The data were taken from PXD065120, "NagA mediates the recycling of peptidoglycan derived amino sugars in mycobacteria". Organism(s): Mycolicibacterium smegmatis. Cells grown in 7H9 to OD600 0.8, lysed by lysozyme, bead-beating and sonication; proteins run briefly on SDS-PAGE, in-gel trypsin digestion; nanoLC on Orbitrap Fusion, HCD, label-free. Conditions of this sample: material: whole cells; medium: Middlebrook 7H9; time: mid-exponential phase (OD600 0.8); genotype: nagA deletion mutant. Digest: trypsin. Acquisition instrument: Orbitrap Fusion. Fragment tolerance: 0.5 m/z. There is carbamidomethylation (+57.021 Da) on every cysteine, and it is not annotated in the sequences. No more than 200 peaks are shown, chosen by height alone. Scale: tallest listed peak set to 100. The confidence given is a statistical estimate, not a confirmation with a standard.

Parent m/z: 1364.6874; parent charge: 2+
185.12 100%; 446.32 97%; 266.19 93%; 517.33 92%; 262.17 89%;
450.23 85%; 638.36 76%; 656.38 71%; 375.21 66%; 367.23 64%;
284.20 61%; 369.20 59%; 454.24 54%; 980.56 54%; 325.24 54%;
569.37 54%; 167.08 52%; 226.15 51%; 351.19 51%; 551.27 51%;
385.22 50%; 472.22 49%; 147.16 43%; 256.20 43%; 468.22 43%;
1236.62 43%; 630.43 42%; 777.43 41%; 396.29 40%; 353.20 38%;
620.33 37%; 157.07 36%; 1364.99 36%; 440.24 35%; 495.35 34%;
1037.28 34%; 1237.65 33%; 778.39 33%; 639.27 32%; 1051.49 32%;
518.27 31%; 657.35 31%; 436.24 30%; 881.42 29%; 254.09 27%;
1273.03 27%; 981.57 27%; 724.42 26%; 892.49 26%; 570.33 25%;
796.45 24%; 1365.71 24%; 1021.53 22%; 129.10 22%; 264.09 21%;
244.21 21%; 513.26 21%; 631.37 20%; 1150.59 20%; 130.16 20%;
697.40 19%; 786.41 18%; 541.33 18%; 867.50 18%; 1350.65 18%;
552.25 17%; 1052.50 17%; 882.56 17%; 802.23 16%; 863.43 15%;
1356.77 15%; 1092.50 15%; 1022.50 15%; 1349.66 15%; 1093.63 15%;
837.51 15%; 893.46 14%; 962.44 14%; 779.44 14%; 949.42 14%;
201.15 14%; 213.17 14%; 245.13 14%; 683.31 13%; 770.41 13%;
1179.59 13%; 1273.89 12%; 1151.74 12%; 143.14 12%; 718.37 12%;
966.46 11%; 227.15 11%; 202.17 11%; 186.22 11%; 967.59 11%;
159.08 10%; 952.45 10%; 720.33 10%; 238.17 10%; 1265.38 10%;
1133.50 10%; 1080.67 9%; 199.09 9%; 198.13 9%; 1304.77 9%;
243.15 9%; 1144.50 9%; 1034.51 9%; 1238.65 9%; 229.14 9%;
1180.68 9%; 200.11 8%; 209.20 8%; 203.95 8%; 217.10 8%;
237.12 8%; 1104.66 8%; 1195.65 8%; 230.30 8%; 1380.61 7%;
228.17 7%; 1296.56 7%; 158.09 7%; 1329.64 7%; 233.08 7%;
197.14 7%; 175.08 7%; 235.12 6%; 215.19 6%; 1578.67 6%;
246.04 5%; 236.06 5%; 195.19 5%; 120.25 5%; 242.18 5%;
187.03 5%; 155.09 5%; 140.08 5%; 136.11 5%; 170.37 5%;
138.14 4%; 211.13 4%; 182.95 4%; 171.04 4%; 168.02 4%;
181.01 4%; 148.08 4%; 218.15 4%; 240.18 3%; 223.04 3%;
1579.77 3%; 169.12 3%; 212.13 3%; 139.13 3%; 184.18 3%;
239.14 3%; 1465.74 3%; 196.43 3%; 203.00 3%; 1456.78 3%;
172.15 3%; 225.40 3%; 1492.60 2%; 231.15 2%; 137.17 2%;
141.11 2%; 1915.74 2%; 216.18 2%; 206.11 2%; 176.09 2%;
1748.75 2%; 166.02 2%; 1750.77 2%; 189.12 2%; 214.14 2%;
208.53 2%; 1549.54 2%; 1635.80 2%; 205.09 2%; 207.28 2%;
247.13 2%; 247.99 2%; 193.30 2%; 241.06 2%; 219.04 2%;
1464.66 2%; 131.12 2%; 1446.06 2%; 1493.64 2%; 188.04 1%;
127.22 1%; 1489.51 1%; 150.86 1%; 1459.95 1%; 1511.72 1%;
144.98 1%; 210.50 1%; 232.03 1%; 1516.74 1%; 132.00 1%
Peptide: PSPSVTSPQVAVNDIGSAEDFLAAIDK, secure
Mods: none
Molecular formula: C119H190N30O43
Share of listed intensity explained: 54%
Protein match: Small ribosomal subunit protein bS1 (rpsA, A0QYY6)
Protein positions: 2-28
Taxon: Mycolicibacterium smegmatis
Precursor neutral mass: 2727.360 Da
Residues the ladder does not order: P1-S2, P3-S4, P8-Q9, N13-D14
Peak assignments: F immonium = 120.25; y1-H2O+ = 129.10; y1+ = 147.16; a2+ = 157.07; b2-H2O+ = 167.08; b2+ = 185.12; y2-H2O+ = 244.21; a3+ = 254.09; y2+ = 262.17; b3-H2O+ = 264.09; b4-H2O+ = 351.19; b4+ = 369.20; y3+ = 375.21; a5+ = 440.24; y4+ = 446.32; b5-H2O+ = 450.23; b5+ = 468.22; y5+ = 517.33; y5+ M+1 = 518.27; a6+ = 541.33; b6-H2O+ = 551.27; b6-H2O+ M+1 = 552.25; b6+ = 569.37; b6+ M+1 = 570.33; y6+ = 630.43; y6+ M+1 = 631.37; b7-H2O+ = 638.36; b7-H2O+ M+1 = 639.27; b7+ = 656.38; b7+ M+1 = 657.35; y7+ = 777.43; b9-H2O+ = 863.43; b9+ = 881.42; b9+ M+1 = 882.56; y8+ = 892.49; y8+ M+1 = 893.46; a10+ = 952.45; b10-H2O+ = 962.44; b10+ = 980.56; b10+ M+1 = 981.57; y9+ = 1021.53; y9+ M+1 = 1022.50; b11-NH3+ = 1034.51; y20++ = 1037.28; b11+ = 1051.49; b11+ M+1 = 1052.50; y21++ = 1080.67; y10+ = 1092.50; b12+ = 1150.59; b12+ M+1 = 1151.74; y11+ = 1179.59; y12+ = 1236.62; y12+ M+1 = 1237.65; y13+ = 1349.66; y15+ = 1578.67; y15+ M+1 = 1579.77